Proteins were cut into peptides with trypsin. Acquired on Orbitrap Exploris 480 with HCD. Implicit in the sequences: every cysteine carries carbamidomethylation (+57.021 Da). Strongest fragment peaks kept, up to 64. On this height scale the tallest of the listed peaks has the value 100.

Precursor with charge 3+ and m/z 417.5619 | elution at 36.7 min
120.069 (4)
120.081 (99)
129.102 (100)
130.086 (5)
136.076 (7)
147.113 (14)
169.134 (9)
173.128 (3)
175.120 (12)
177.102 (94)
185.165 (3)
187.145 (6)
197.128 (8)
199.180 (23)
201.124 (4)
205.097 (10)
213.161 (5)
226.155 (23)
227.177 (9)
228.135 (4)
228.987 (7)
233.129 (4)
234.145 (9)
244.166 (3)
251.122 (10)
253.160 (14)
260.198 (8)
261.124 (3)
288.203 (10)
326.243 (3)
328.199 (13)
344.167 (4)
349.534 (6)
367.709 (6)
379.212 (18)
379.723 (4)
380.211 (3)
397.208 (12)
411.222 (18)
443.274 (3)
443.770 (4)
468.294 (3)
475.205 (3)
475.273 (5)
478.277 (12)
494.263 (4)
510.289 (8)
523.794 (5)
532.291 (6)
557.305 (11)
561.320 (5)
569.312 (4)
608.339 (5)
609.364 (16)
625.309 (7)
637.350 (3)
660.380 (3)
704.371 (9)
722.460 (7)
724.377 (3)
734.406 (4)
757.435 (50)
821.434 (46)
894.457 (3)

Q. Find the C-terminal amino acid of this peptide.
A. R (arginine).

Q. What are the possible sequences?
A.
- GFPKPVM(ox)VGFR [almost certain, 99%]

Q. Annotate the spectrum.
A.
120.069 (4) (unassigned)
120.081 (99) (F immonium)
129.102 (100) (unassigned)
130.086 (5) (unassigned)
136.076 (7) (unassigned)
147.113 (14) (unassigned)
169.134 (9) (unassigned)
173.128 (3) (unassigned)
175.120 (12) (y1)
177.102 (94) (a2)
185.165 (3) (unassigned)
187.145 (6) (unassigned)
197.128 (8) (unassigned)
199.180 (23) (unassigned)
201.124 (4) (unassigned)
205.097 (10) (b2)
213.161 (5) (unassigned)
226.155 (23) (unassigned)
227.177 (9) (unassigned)
228.135 (4) (unassigned)
228.987 (7) (unassigned)
233.129 (4) (unassigned)
234.145 (9) (unassigned)
244.166 (3) (unassigned)
251.122 (10) (unassigned)
253.160 (14) (unassigned)
260.198 (8) (unassigned)
261.124 (3) (unassigned)
288.203 (10) (unassigned)
326.243 (3) (unassigned)
328.199 (13) (unassigned)
344.167 (4) (int PVM(ox))
349.534 (6) (y9+++)
367.709 (6) (unassigned)
379.212 (18) (y3)
379.723 (4) (unassigned)
380.211 (3) (unassigned)
397.208 (12) (unassigned)
411.222 (18) (y7++)
443.274 (3) (unassigned)
443.770 (4) (unassigned)
468.294 (3) (unassigned)
475.205 (3) (unassigned)
475.273 (5) (y8++)
478.277 (12) (y4)
494.263 (4) (unassigned)
510.289 (8) (unassigned)
523.794 (5) (y9++)
532.291 (6) (unassigned)
557.305 (11) (unassigned)
561.320 (5) (unassigned)
569.312 (4) (int PKPVM(ox))
608.339 (5) (unassigned)
609.364 (16) (unassigned)
625.309 (7) (y5)
637.350 (3) (unassigned)
660.380 (3) (y6-CH4SO)
704.371 (9) (unassigned)
722.460 (7) (unassigned)
724.377 (3) (y6)
734.406 (4) (unassigned)
757.435 (50) (y7-CH4SO)
821.434 (46) (y7)
894.457 (3) (unassigned)